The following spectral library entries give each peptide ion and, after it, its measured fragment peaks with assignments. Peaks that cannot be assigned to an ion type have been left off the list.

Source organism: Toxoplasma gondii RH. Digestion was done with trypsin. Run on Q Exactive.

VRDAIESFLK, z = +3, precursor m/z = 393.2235
442.240 → 100 <b4>
371.204 → 53 <b3>
120.081 → 51 <b2-NH3++>
147.113 → 42 <y1>
414.247 → 30 <a4>
129.102 → 28 <y1-H2O>
260.196 → 27 <y2>
494.297 → 26 <y4>
623.337 → 23 <y5>
527.330 → 23 <a5>
555.323 → 21 <b5>
130.086 → 21 <y1-NH3>
102.055 → 17 <imm. E>
605.328 → 16 <y5-H2O>
Assignment confidence: 99%

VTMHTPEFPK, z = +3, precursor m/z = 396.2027
110.072 → 100 <imm. H>
244.166 → 99 <y2>
617.328 → 87 <y5>
419.215 → 85 <y7-H2O++>
428.221 → 59 <y7++>
120.081 → 55 <imm. F>
718.375 → 53 <y6>
129.102 → 47 <y1-H2O>
370.156 → 46 <internal TMH>
173.129 → 42 <a2>
226.156 → 34 <y2-H2O>
147.112 → 24 <y1>
855.431 → 21 <y7>
201.123 → 20 <b2>
374.168 → 19 <internal PEF>
544.266 → 18 <y9++>
309.166 → 17 <y5++>
Assignment confidence: 99%

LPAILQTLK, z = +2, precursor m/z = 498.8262
442.284 → 100 <y8++>
786.504 → 76 <y7>
715.467 → 59 <y6>
169.097 → 43 <internal PA>
602.387 → 38 <y5>
282.180 → 32 <b3>
883.551 → 19 <y8>
183.149 → 17 <a2>
141.102 → 16 <internal PA-CO>
129.102 → 13 <y1-H2O>
147.113 → 12 <y1>
Assignment confidence: 99%

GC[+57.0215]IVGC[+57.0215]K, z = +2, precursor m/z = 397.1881
218.059 → 100 <b2>
576.317 → 94 <y5>
463.233 → 88 <y4>
364.165 → 72 <y3>
190.064 → 27 <a2>
307.143 → 23 <y2>
129.102 → 22 <y1-H2O>
147.113 → 15 <y1>
331.144 → 14 <b3>
317.128 → 12 <internal VGC[+57.0215]>
185.165 → 11 <internal IV-CO>
133.043 → 9 <imm. C(cam)>
289.133 → 7 <y2-H2O>
213.159 → 6 <internal IV>
130.087 → 3 <y1-NH3>
Assignment confidence: 99%

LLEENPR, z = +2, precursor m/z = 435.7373
644.296 → 100 <y5>
199.180 → 85 <a2>
175.119 → 64 <y1>
757.383 → 39 <y6>
515.258 → 30 <y4>
227.175 → 19 <b2>
272.171 → 14 <y2>
255.145 → 13 <y2-NH3>
626.285 → 12 <y5-H2O>
386.214 → 10 <y3>
158.092 → 9 <y1-NH3>
112.087 → 6 <imm. R-NH3>
102.055 → 4 <imm. E>
379.196 → 4 <y6++>
Assignment confidence: 99%

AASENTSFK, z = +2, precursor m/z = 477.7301
812.378 → 100 <y7>
129.102 → 86 <y1-H2O>
115.087 → 76 <a2>
143.082 → 58 <b2>
147.113 → 40 <y1>
596.299 → 29 <y5>
130.086 → 22 <y1-NH3>
102.055 → 21 <imm. E>
725.343 → 12 <y6>
Assignment confidence: 98%